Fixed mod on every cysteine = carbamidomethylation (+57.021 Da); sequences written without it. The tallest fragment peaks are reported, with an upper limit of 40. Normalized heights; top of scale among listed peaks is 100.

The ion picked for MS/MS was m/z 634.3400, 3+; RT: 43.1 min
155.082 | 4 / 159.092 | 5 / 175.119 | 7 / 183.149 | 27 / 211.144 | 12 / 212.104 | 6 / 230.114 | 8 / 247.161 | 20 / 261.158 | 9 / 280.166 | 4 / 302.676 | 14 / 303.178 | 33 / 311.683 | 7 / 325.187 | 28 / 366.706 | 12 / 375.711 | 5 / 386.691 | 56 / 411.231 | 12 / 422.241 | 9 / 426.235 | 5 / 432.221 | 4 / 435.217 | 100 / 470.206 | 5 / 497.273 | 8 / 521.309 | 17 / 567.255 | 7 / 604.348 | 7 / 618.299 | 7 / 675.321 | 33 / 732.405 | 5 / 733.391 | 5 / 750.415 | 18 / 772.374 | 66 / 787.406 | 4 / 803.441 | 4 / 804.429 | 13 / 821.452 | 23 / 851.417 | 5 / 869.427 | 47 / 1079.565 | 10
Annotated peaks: 175.119 -> y1, 303.178 -> y2, 432.221 -> y3, 618.299 -> y4, 675.321 -> y5, 772.374 -> y6, 386.691 -> y6^2, 869.427 -> y7, 435.217 -> y7^2, 1079.565 -> y9, 211.144 -> b2, 325.187 -> b3, 422.241 -> b4, 521.309 -> b5, 750.415 -> b7, 821.452 -> b8, 851.417 -> y7-H2O, 604.348 -> b6-H2O, 732.405 -> b7-H2O, 733.391 -> b7-NH3, 803.441 -> b8-H2O, 804.429 -> b8-NH3, 183.149 -> a2, 155.082 -> int(PG), 212.104 -> int(NP), 230.114 -> int(TQ), 426.235 -> int(PVTQ), 470.206 -> int(PGWE), 497.273 -> int(PVTQA), 567.255 -> int(PPGWE), 159.092 -> immonium W
What it could be:
#1 PLNPVTQAPLPPGWEQR picked at isotope +1: 90%
PTMs: none | Molecular formula: C87H134N24O24 | Calculated mass: 1899.0003 Da | Explained intensity: 87% | Protein: E3 ubiquitin-protein ligase Itchy homolog (ITCH, Q96J02)

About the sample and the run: The sample was sourced from Homo sapiens. Peptides were generated by digestion with trypsin. For these spectra the fragmentation method was HCD.